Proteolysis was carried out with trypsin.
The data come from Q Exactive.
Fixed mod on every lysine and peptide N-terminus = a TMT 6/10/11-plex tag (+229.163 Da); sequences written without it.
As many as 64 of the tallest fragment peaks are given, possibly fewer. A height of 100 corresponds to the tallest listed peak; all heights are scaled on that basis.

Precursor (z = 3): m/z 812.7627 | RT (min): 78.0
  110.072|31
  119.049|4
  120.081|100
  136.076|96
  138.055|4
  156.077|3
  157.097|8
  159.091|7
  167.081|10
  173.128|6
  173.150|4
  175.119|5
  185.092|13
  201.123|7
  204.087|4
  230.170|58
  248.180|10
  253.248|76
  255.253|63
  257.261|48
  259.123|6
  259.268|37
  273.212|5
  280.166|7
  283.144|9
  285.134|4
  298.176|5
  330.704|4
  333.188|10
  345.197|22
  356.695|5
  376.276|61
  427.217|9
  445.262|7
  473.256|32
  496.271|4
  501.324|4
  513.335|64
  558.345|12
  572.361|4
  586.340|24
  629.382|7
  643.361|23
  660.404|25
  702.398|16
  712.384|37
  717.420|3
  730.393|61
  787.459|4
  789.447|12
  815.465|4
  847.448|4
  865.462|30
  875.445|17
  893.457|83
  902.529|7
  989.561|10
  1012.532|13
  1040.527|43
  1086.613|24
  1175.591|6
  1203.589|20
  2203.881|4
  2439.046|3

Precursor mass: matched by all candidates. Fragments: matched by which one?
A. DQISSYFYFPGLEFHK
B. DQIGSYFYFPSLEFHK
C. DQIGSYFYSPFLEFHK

DQIGSYFYFPSLEFHK, candidate B.

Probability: 0.99
Labelled peaks: Imm-H (110.07), Imm-F (120.08), Imm-Y (136.08), PS-CO internal (157.10), PS-H2O internal (167.08), SL-CO internal (173.13), PS internal (185.09), SL internal (201.12), intact tag (230.17), PSL-H2O internal (280.17), FH internal (285.13), PSL internal (298.18), y3 2+ (330.70), b1 (345.20), y1 (376.28), PSLE internal (427.22), a2 (445.26), b2 (473.26), y2 (513.34), a3 (558.35), b3 (586.34), b4 (643.36), y3 (660.40), a5 (702.40), b5-H2O (712.38), b5 (730.39), y4 (789.45), a6 (865.46), b6-H2O (875.45), b6 (893.46), y5 (902.53), y6 (989.56), a7 (1012.53), b7 (1040.53), y7 (1086.61), a8 (1175.59), b8 (1203.59)